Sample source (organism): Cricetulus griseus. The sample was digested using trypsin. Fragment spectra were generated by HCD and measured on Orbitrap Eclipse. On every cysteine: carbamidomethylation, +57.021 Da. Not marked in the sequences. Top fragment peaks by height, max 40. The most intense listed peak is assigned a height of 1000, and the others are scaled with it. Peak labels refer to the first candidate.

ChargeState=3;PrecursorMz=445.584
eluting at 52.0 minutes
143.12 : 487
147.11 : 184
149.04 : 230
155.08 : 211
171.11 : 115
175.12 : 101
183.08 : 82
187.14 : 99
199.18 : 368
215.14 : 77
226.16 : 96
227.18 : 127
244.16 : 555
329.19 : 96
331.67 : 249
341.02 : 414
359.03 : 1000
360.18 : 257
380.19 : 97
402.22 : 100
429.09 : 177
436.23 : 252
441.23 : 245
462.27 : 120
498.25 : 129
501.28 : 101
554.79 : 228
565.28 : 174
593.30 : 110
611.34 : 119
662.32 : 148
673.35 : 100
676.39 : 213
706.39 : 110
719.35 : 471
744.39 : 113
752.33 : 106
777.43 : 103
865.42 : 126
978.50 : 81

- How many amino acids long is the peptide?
  Its length is 12 residues.

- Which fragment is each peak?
  * 147.11 = y1 +K
* 244.16 = y2 +P
* 673.35 = y6
* 744.39 = y7 +A
* 441.23 = y8²⁺ +H
* 498.25 = y9²⁺ +N
* 554.79 = y10²⁺ +L
* 611.34 = y11²⁺ +L
* 227.18 = b2 +LL
* 978.50 = b9
* 226.16 = y2-H2O
* 199.18 = a2

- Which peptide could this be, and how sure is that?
  #1 LLLNHASDNIPK: high

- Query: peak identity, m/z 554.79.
  That peak, m/z 554.79, is y10²⁺: the last 10 residues (LNHASDNIPK), charge 2+.

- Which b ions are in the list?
  b2 and b9.